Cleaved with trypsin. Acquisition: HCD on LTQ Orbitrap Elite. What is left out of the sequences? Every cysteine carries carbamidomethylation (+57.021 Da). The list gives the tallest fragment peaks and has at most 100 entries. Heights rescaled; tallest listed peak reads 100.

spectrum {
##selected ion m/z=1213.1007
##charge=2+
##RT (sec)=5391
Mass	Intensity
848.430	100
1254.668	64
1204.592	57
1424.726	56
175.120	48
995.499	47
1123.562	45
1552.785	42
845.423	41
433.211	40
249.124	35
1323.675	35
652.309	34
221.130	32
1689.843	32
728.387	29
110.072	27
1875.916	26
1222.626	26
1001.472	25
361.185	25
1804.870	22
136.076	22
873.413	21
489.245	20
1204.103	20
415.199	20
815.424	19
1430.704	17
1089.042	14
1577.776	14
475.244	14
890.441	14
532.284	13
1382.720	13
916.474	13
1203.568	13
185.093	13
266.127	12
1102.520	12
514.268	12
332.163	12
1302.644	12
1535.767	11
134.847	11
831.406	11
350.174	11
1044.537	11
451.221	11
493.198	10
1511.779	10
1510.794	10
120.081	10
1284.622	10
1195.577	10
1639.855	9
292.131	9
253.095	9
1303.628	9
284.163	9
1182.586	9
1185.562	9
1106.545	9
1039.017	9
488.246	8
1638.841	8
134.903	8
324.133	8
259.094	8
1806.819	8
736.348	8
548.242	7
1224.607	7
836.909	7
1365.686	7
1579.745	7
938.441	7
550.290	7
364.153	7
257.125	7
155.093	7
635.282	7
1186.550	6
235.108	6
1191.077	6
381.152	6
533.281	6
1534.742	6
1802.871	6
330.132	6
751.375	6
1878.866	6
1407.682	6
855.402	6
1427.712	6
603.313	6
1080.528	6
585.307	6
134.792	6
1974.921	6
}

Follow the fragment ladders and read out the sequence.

Precursor m/z 1213.1007 at 2+ works out to 2424.187 Da neutral mass.

Series: y; read from: C-terminus; start: water plus a proton (19.018):
y1 175.120: +156.102 = R
y? 361.185: +186.065 = a gap consistent with W, or A + D, or E + G
y? 489.245: +128.060 = Q
y? 652.309: +163.064 = Y
y? 751.375: +99.066 = V
y? 848.430: +97.055 = P
y? 995.499: +147.069 = F
y? 1123.562: +128.063 = Q
y? 1222.626: +99.064 = V
y? 1323.675: +101.049 = T
y? 1424.726: +101.051 = T
y? 1552.785: +128.059 = Q
y? 1689.843: +137.058 = H
y? 1804.870: +115.027 = D
y? 1875.916: +71.046 = A
What is left from the last y ion to MH+: 549.28 = a gap of unknown composition

b ladder from the N-terminus, baseline proton = 1.007:
b2 249.124: +248.117 = a gap consistent with F + T
b3 350.174: +101.050 = T
b4 451.221: +101.047 = T
b5 550.290: +99.069 = V
b7 736.348: +186.058 = a gap consistent with A + D, or E + G
b8 873.413: +137.065 = H
b9 1001.472: +128.059 = Q
b10 1102.520: +101.048 = T
b11 1203.568: +101.048 = T
b12 1302.644: +99.076 = V
b13 1430.704: +128.060 = Q
b14 1577.776: +147.072 = F

Putting the steps together: [gap 248.117]TTVADHQTTVQFPVYQ[gap 186.065]R. This is not a full sequence.

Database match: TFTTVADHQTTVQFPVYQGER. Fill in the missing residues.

248.117: TF, 248.116 by calculation
186.065: GE, 186.064 by calculation
Peptide mass: 2424.171 Da (calculated).

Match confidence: very high
Labelled peaks: Imm-H = 110.072, Imm-F = 120.081, Imm-Y = 136.076, y1 = 175.120, a2 = 221.130, b2 = 249.124, internal DH = 253.095, internal HQ = 266.127, internal YQ = 292.131, internal ADH = 324.133, b3-H2O = 332.163, b3 = 350.174, y3 = 361.185, internal DHQ = 381.152, b4-H2O = 433.211, b4 = 451.221, y4 = 489.245, b5-H2O = 532.284, b5 = 550.290, b6-H2O = 603.313, y5-NH3 = 635.282, y5 = 652.309, b7 = 736.348, y6 = 751.375, y7-NH3 = 831.406, y14-NH3^2 = 836.909, y14^2 = 845.423, y7 = 848.430, b8-H2O = 855.402, b8 = 873.413, y8 = 995.499, b9 = 1001.472, y19-NH3^2 = 1080.528, y19^2 = 1089.042, b10 = 1102.520, y9-NH3 = 1106.545, y9 = 1123.562, b11-H2O = 1185.562, b11-NH3 = 1186.550, b11 = 1203.568, p-H2O^2 = 1204.103, p-NH3^2 = 1204.592, y10 = 1222.626, b12-H2O = 1284.622, b12 = 1302.644, y11 = 1323.675, y12-NH3 = 1407.682, y12 = 1424.726, b13 = 1430.704, y13-NH3 = 1535.767, y13 = 1552.785, b14 = 1577.776, y14 = 1689.843, y15 = 1804.870, y16 = 1875.916
Likely also present: YAEEMYQQQPIQTSPGVWNR, charge 2, m/z 1213.07; its peaks: b2 = 235.108, b3 = 364.153, y3 = 475.244, b4 = 493.198, y6 = 728.387, y7 = 815.424, y8 = 916.474, y11 = 1254.668, y12 = 1382.720, y14 = 1638.841